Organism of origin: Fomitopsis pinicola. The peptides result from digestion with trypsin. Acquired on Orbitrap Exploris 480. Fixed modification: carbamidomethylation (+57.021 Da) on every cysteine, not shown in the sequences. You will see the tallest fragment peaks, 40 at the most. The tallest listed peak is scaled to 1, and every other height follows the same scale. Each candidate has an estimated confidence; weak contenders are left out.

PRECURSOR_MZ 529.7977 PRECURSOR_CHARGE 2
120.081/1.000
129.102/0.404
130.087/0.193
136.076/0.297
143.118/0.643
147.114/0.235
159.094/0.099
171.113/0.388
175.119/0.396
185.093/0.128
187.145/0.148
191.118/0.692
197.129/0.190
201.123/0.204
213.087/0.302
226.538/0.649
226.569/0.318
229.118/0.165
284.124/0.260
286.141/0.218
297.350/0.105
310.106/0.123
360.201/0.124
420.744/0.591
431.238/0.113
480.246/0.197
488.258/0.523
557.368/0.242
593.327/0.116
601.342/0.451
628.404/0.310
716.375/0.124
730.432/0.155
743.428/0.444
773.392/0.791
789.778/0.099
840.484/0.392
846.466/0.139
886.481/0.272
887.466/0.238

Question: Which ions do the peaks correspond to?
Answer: 147.114 y1, 557.368 y5, 628.404 y6, 743.428 y7, 840.484 y8, 420.744 y8++, 129.102 y1-H2O, 130.087 y1-NH3, 191.118 a2, 284.124 internal PDA, 480.246 internal PDAPV, 593.327 internal PDAPVI, 120.081 F immonium

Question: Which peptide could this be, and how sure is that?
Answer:
  AFPDAPVITK	99%

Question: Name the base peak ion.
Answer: What appears at m/z 120.081 is F immonium, namely the immonium ion of phenylalanine.